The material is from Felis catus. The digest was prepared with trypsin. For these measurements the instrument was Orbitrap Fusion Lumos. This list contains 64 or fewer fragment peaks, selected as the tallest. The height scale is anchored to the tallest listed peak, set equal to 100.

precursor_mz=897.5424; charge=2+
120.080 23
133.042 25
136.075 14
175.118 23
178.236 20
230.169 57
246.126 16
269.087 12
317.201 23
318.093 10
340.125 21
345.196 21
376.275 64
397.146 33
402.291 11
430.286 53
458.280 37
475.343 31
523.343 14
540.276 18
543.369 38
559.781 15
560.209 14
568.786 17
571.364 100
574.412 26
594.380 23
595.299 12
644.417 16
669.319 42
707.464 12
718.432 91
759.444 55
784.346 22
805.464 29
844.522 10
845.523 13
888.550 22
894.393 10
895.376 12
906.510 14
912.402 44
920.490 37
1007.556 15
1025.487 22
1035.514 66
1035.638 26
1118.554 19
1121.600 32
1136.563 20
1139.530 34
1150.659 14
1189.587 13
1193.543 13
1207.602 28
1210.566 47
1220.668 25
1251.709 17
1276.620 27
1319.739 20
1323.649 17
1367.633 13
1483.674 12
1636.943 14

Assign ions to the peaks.
y1 376.275, y2 475.343, y3 574.412, y7 1035.638, y8 1150.659, y9 1251.709, b1 317.201, b2 430.286, b3 543.369, b4 644.417, b5 759.444, b6 906.510, b7 1007.556, b8 1121.600, b9 1220.668, b10 1319.739, a2 402.291, imm(F) 120.080, tag ion 230.169

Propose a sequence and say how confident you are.
[+229.1629]-SLLTDFTNVVVK[+229.1629]
Estimated confidence: 0.99

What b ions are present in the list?
b1, b2, b3, b4, b5, b6, b7, b8, b9 and b10.

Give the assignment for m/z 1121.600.
The peak at m/z 1121.600 belongs to b8, i.e. the first 8 residues (SLLTDFTN), charge 1+.

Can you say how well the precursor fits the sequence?
By calculation the m/z is 897.5425, which means an error of -0.1 ppm.